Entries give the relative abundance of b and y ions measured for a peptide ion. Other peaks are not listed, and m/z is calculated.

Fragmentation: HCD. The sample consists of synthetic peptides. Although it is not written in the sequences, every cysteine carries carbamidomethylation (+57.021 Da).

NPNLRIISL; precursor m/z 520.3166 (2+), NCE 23
moz: 132.102, rel: 1893, id: y1
moz: 212.103, rel: 1505, id: b2
moz: 219.134, rel: 8706, id: y2
moz: 298.169, rel: 105, id: b5²⁺
moz: 326.146, rel: 317, id: b3
moz: 332.218, rel: 640, id: y3
moz: 354.711, rel: 823, id: b6²⁺
moz: 411.253, rel: 2617, id: b7²⁺
moz: 414.769, rel: 340, id: y7²⁺
moz: 439.230, rel: 465, id: b4
moz: 454.769, rel: 3193, id: b8²⁺
moz: 463.295, rel: 10000, id: y8²⁺
moz: 595.331, rel: 626, id: b5
moz: 601.403, rel: 1898, id: y5
moz: 708.415, rel: 2325, id: b6
moz: 714.487, rel: 1781, id: y6
moz: 821.499, rel: 6284, id: b7
moz: 828.530, rel: 2551, id: y7
moz: 908.531, rel: 1262, id: b8
moz: 925.583, rel: 287, id: y8

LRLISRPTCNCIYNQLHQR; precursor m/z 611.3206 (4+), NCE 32
moz: 175.119, rel: 4253, id: y1
moz: 220.622, rel: 1917, id: y3²⁺
moz: 303.178, rel: 1771, id: y2
moz: 370.250, rel: 1134, id: b6²⁺
moz: 404.561, rel: 983, id: b10³⁺
moz: 440.236, rel: 8374, id: y3
moz: 457.904, rel: 2109, id: b11³⁺
moz: 553.320, rel: 5537, id: y4
moz: 606.338, rel: 6440, id: b10²⁺
moz: 668.349, rel: 1102, id: b16³⁺
moz: 673.325, rel: 1270, id: y10²⁺
moz: 681.379, rel: 3286, id: y5
moz: 686.353, rel: 10000, id: b11²⁺
moz: 742.895, rel: 9067, id: b12²⁺
moz: 795.422, rel: 6006, id: y6
moz: 824.427, rel: 4417, id: b13²⁺
moz: 881.448, rel: 3208, id: b14²⁺
moz: 945.477, rel: 2561, id: b15²⁺
moz: 958.485, rel: 3477, id: y7

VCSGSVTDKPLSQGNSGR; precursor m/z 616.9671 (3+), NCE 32
moz: 175.119, rel: 702, id: y1
moz: 260.106, rel: 2423, id: b2
moz: 458.236, rel: 1025, id: y9²⁺
moz: 490.237, rel: 1696, id: y5
moz: 522.283, rel: 1437, id: y10²⁺
moz: 618.295, rel: 1221, id: y6
moz: 630.321, rel: 2161, id: y12²⁺
moz: 679.855, rel: 1318, id: y13²⁺
moz: 705.327, rel: 2151, id: y7
moz: 723.371, rel: 1738, id: y14²⁺
moz: 751.882, rel: 2620, id: y15²⁺
moz: 795.398, rel: 10000, id: y16²⁺
moz: 818.411, rel: 718, id: y8
moz: 875.413, rel: 2542, id: y17²⁺
moz: 915.464, rel: 7705, id: y9
moz: 1043.559, rel: 529, id: y10
moz: 1158.586, rel: 634, id: y11
moz: 1259.634, rel: 734, id: y12